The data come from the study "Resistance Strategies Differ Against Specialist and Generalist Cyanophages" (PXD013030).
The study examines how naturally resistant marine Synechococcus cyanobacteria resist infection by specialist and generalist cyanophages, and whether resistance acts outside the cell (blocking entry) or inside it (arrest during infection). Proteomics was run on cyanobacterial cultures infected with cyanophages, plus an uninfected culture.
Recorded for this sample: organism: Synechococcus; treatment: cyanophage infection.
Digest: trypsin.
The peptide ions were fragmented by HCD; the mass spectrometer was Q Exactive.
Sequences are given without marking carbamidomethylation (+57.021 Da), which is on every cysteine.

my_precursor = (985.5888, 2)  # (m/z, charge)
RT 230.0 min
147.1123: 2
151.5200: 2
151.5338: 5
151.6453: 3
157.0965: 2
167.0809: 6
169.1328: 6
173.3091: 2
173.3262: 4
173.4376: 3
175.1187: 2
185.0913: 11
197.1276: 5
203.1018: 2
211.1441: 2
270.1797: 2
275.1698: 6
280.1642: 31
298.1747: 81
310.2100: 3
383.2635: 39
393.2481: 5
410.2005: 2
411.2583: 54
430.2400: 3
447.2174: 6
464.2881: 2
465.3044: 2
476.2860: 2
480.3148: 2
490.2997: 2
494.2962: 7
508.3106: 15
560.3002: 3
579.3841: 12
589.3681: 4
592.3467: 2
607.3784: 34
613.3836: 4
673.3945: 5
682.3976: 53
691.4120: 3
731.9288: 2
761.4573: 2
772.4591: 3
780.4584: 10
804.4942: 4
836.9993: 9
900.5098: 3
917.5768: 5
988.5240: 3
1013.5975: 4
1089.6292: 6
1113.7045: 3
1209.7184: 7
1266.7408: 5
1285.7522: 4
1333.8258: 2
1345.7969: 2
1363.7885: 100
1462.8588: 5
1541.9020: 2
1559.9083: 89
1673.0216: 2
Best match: PSLLPVPGPVLQVLLGDGAK (prob. 0.99)
PTMs: none | Backbone bonds with an ion: 14 of 19 | Precursor neutral mass: 1969.163 Da | Order not shown by the fragments: P1-S2, P9-V10, V13-L14, G16-D17, G18-A19
Labelled peaks:
ion	m/z
y14	1363.7885
y16	1559.9083
b3	298.1747
b4	411.2583
y14^2	682.3976
a4	383.2635
b6	607.3784
b3-H2O	280.1642
b5	508.3106
a6	579.3841
b2	185.0913
y16^2	780.4584
y17^2	836.9993
y12	1209.7184
int. PV-CO	169.1328
y3	275.1698
b2-H2O	167.0809
y5	447.2174
int. PV	197.1276
y15	1462.8588
b4-H2O	393.2481
y13	1266.7408
b6-H2O	589.3681
y10	1013.5975
y6	560.3002
y9	900.5098
int. LPV	310.2100
y8	772.4591
a5	480.3148
int. LP	211.1441
a3	270.1797
y1	147.1123
int. PGPVLQ	592.3467
b8	761.4573
y15^2	731.9288
a2	157.0965
int. PGPVL	464.2881
y16-H2O	1541.9020
b5-H2O	490.2997